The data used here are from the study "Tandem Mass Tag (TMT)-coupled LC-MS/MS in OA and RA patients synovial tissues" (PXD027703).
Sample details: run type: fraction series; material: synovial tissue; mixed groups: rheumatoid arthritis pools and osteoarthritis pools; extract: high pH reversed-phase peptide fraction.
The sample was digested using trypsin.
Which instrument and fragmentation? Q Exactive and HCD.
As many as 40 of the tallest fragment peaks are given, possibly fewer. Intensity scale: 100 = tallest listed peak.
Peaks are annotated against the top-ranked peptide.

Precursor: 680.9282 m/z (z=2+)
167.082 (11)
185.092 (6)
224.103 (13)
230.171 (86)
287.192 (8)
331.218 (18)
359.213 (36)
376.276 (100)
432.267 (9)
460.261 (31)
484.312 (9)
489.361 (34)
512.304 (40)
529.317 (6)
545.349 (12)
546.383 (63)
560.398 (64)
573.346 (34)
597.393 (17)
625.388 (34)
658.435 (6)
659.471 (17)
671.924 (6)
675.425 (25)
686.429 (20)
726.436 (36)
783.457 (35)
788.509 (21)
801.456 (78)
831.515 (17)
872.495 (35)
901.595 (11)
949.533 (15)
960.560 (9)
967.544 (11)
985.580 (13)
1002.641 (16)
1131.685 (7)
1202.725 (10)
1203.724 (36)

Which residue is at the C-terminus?
It is lysine (K).

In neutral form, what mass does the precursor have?
Take the m/z, subtract 1.00728, multiply what remains by 2, and you get 1359.842 Da.

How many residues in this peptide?
Its length is 8 residues.

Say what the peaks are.
376.276 -> y1 | 489.361 -> y2 | 560.398 -> y3 | 675.425 -> y4 | 788.509 -> y5 | 901.595 -> y6 | 1002.641 -> y7 | 359.213 -> b1 | 460.261 -> b2 | 573.346 -> b3 | 686.429 -> b4 | 801.456 -> b5 | 872.495 -> b6 | 985.580 -> b7 | 331.218 -> a1 | 432.267 -> a2 | 545.349 -> a3 | 658.435 -> a4 | 671.924 -> precursor-H2O 2+ | 230.171 -> whole tag

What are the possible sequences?
(+229.16)-ETLLDAIK(+229.16), confident
Likely interfering peptide: (+229.16)-GPQITGPSLEGDLGLK(+229.16), charge 3, m/z 680.73; its peaks: 512.304 -> b3 | 546.383 -> y3 | 625.388 -> b4 | 659.471 -> y4 | 726.436 -> b5 | 783.457 -> b6 | 831.515 -> y6 | 960.560 -> y7 | 967.544 -> b8